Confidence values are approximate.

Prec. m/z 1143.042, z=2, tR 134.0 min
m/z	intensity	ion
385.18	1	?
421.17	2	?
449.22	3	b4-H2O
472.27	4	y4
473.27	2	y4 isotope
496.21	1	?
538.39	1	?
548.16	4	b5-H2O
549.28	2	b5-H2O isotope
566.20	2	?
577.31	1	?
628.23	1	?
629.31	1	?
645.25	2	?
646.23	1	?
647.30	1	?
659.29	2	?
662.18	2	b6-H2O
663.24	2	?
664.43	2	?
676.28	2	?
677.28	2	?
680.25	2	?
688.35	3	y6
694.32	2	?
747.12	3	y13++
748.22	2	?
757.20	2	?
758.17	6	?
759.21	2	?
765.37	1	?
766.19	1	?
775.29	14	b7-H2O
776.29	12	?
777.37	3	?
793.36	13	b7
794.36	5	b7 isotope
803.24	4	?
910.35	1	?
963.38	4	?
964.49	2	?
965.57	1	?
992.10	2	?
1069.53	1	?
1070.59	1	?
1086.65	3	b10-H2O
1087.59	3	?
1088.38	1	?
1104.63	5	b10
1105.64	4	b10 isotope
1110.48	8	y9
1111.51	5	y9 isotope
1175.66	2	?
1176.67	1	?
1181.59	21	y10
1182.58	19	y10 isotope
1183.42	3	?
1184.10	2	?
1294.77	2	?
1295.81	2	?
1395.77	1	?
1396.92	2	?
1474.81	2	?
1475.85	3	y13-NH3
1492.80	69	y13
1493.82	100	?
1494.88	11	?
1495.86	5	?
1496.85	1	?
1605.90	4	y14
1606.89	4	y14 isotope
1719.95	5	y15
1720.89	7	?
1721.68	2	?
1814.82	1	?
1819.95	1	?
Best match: ESSYVNIPTIAFC(cam)DTDSPLR 0.99
Chemical formula: C99H153N25O35S
Calculated monoisotopic mass: 2284.0682 Da
Bonds covered: 7 of 19
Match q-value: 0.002
From protein: Small ribosomal subunit protein uS2 (PAPYR_6278, A0ABQ8UFG5)
Protein positions: 447-466
Observed mass: 2284.069 Da

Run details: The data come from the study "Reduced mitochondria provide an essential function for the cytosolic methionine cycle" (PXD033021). Sample species: Paratrimastix pyriformis. The sample: material: cells; tmt channels: differential centrifugation subcellular fractions (LOPIT). Digestion of the proteins employed trypsin. Mass spectrometer: Orbitrap Fusion. Fragmentation method: CID. The fragment scans are low resolution (about ±0.5 m/z).